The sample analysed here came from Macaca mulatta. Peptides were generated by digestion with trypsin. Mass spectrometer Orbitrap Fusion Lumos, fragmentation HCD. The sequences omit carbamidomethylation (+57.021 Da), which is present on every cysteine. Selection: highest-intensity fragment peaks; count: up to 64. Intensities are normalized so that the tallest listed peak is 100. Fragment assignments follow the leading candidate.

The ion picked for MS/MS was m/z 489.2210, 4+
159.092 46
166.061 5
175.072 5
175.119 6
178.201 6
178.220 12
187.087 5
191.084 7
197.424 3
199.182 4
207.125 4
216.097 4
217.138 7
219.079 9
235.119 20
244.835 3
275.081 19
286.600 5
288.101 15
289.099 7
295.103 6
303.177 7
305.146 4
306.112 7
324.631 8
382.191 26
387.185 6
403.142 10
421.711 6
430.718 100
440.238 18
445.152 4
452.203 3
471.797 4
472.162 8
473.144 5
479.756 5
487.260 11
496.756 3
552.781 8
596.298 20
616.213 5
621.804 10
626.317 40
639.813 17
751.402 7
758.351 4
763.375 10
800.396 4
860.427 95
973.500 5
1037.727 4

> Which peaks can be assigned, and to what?
y1 +R 175.119; y2 +Q 303.177; y3 +H 440.238; y4 +W 626.317; y5 +H 763.375; y5 2+ 382.191; y6 +P 860.427; y6 2+ 430.718; y7 2+ +I 487.260; y8 2+ +M 552.781; y9 2+ +S 596.298; y10 2+ +S 639.813; b2 +NC 275.081; b3 +Q 403.142; y4-NH3 2+ 305.146; b4-H2O 472.162; b4-NH3 473.144; internal SS 175.072; internal SM-CO 191.084; internal PH-CO 207.125; internal QS 216.097; internal SM 219.079; internal PH 235.119; internal SSM-H2O 288.101; internal CQ 289.099; internal SSM 306.112; internal WHQ 452.203; Imm-W 159.092

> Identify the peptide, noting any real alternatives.
NCQSWSSMIPHWHQR
Chance of being right: 0.99

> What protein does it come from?
Apolipoprotein(a) (LPA, P14417), residues 974 to 988 (shared; other genes: 1).